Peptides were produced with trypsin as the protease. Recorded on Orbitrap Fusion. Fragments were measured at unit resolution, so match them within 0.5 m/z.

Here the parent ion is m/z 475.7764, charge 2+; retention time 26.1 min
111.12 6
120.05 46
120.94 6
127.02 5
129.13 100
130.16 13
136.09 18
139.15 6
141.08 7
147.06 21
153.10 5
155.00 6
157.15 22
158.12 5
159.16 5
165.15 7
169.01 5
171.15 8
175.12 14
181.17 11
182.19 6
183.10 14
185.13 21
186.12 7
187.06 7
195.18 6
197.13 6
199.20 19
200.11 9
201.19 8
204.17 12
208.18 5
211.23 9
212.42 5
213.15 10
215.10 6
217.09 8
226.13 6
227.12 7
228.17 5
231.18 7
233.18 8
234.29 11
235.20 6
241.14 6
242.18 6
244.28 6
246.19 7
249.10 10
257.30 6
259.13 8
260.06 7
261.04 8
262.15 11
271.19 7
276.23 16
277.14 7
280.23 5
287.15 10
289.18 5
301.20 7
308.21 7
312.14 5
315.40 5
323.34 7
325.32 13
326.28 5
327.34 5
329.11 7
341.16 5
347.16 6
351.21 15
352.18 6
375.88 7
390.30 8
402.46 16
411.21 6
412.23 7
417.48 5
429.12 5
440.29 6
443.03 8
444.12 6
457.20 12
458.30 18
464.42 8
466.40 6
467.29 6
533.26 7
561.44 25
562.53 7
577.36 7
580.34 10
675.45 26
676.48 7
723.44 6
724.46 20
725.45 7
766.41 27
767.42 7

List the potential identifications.
  FKNPLFGK	99%

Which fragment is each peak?
y1 +K 147.06 | y2 +G 204.17 | y3 +F 351.21 | y4 +L 464.42 | y5 +P 561.44 | y6 +N 675.45 | y7^2+ +K 402.46 | b2 +FK 276.23 | b3 +N 390.30 | y1-18 129.13 | b2-17 259.13 | y5 isotope 562.53 | y6 isotope 676.48

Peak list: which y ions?
y1, y2, y3, y4, y5, y6 and y7.